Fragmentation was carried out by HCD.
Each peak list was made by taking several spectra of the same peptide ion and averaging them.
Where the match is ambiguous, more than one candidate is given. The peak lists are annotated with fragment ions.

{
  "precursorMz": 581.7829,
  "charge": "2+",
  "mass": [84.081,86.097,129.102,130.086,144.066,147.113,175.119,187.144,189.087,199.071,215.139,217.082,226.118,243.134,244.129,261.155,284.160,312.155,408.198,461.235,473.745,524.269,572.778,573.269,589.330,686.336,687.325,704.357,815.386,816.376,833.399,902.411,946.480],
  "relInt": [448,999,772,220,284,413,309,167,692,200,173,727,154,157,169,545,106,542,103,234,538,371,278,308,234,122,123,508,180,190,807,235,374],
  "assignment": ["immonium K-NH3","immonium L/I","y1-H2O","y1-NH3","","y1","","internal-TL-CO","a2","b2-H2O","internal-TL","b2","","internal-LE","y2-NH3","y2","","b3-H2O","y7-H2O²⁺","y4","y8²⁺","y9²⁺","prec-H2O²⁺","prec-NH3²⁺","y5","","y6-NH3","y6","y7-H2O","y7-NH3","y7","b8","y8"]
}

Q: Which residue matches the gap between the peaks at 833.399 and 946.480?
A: The difference is 113.081, which corresponds to leucine or isoleucine (L/I), residue mass 113.084.

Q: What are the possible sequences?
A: DTLEDKAENK - confident

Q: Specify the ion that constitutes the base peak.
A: The peak at m/z 86.097 comes from immonium L/I, that is, the immonium ion of leucine or isoleucine.

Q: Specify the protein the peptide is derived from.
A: Glycogen synthase (glgA, P0A6U8), residues 268 to 277.